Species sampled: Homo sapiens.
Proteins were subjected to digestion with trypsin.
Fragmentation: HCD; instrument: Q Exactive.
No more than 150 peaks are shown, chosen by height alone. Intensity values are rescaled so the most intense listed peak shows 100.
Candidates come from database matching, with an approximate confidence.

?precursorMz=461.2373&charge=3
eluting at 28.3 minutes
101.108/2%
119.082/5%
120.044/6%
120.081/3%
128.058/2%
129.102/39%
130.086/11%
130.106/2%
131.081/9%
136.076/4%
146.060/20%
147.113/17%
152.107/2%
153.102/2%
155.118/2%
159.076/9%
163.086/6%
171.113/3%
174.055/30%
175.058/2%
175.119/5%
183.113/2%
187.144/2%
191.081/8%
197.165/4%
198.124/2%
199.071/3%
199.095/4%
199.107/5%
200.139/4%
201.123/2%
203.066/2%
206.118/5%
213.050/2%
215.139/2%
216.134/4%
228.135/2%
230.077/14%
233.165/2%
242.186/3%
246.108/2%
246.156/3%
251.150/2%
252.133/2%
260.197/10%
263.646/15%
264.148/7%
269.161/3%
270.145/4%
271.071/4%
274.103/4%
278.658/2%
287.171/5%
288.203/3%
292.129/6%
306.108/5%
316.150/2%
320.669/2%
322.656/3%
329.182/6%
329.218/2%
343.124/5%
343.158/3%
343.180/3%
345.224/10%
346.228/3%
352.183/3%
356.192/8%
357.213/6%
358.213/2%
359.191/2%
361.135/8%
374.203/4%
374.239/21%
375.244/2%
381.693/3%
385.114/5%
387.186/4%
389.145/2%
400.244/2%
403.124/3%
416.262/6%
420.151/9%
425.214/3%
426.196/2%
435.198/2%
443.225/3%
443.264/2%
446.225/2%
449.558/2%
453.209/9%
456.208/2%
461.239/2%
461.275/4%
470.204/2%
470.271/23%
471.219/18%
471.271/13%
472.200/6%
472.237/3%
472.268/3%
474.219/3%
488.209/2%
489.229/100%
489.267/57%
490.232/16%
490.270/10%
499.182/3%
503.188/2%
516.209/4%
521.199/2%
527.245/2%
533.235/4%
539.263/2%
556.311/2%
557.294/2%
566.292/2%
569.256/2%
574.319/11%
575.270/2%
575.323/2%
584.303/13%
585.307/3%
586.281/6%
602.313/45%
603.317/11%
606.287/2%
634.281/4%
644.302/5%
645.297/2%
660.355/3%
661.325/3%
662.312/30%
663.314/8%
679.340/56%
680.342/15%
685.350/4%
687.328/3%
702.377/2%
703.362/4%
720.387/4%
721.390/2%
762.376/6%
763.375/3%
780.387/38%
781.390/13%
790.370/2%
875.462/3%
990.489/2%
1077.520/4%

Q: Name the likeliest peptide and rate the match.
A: KSASDLTW[+3.9949]DNLK - 90%

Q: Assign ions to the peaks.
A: 147.113: y1, 260.197: y2, 374.239: y3, 489.267: y4, 679.340: y5, 780.387: y6, 216.134: b2, 287.171: b3, 374.203: b4, 489.229: b5, 602.313: b6, 703.362: b7, 352.183: b7(2+), 129.102: y1-H2O, 130.086: y1-NH3, 242.186: y2-H2O, 357.213: y3-NH3, 472.237: y4-NH3, 661.325: y5-H2O, 662.312: y5-NH3, 762.376: y6-H2O, 381.693: y6-H2O(2+), 875.462: y7-H2O, 990.489: y8-H2O, 1077.520: y9-H2O, 539.263: y9-H2O(2+), 575.270: y10-NH3(2+), 198.124: b2-H2O, 199.107: b2-NH3, 269.161: b3-H2O, 270.145: b3-NH3, 356.192: b4-H2O, 471.219: b5-H2O, 472.200: b5-NH3, 584.303: b6-H2O, 685.350: b7-H2O, 343.180: b7-H2O(2+), 101.108: a1, 574.319: a6, 461.239: parent(3+), 131.081: internal SA-CO, 159.076: internal SA, 187.144: internal LT-CO, 200.139: internal NL-CO, 203.066: internal SD, 215.139: internal LT, 228.135: internal NL, 230.077: internal DN, 246.108: internal SAS, 274.103: internal ASD, 292.129: internal TW[+3.9949], 306.108: internal W[+3.9949]D, 316.150: internal SDL, 343.158: internal DNL, 361.135: internal SASD, 387.186: internal ASDL, 420.151: internal W[+3.9949]DN, 521.199: internal TW[+3.9949]DN, 533.235: internal W[+3.9949]DNL, 130.106: y1-H2O+i, 358.213: y3-NH3+i, 375.244: y3+i, 490.232: b5+i, 490.270: y4+i, 575.323: a6+i, 585.307: b6-H2O+i, 603.317: b6+i, 663.314: y5-NH3+i, 680.342: y5+i, 763.375: y6-H2O+i, 781.390: y6+i

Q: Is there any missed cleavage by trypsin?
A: 1 (after K1).

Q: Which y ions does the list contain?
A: y1, y2, y3, y4, y5 and y6.

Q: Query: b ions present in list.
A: b2, b3, b4, b5, b6 and b7.